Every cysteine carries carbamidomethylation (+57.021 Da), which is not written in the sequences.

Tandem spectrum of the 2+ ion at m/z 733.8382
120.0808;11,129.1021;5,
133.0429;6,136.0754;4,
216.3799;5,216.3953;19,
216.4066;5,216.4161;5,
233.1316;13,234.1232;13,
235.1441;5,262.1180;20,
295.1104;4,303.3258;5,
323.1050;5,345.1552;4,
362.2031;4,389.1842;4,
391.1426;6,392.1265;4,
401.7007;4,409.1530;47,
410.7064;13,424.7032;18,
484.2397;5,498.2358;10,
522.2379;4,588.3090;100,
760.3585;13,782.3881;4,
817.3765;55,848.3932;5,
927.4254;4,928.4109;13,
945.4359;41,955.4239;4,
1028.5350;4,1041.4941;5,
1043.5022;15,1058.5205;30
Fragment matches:
mz,ion
588.3090,y6
760.3585,y8
817.3765,y9
945.4359,y10
1058.5205,y11
262.1180,b2
409.1530,b3
522.2379,b4
927.4254,y10-H2O
928.4109,y10-NH3
1041.4941,y11-NH3
345.1552,b3-CH4SO
391.1426,b3-H2O
392.1265,b3-NH3
234.1232,a2
295.1104,int. FM(ox)
389.1842,int. M(ox)IQ
120.0808,immonium F
Match: NFM(ox)IQGGDPTGTGR [0.90]
Modifications: oxidation on M3
Molecular formula: C60H95N19O22S
Calculated monoisotopic mass: 1465.6620 Da
Precursor mass error: -0.1 ppm
Bond coverage: 6 of 13
Precursor neutral mass: 1465.662 Da
Residues the ladder does not order: N1-F2, G7-D8, P9-R14

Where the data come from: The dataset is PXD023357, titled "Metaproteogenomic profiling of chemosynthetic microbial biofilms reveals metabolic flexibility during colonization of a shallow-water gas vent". Sample conditions: organism: microbial mat metagenome (Epsilon- and Gammaproteobacteria); material: filamentous microbial biofilm; setting: shallow-water marine gas vent, about 3 m depth; extract: total protein, Laemmli buffer and urea, in-gel trypsin digest; method: label-free nanoLC-MS/MS, C18, Q Exactive HF, data-dependent acquisition. Protein digestion was performed with trypsin.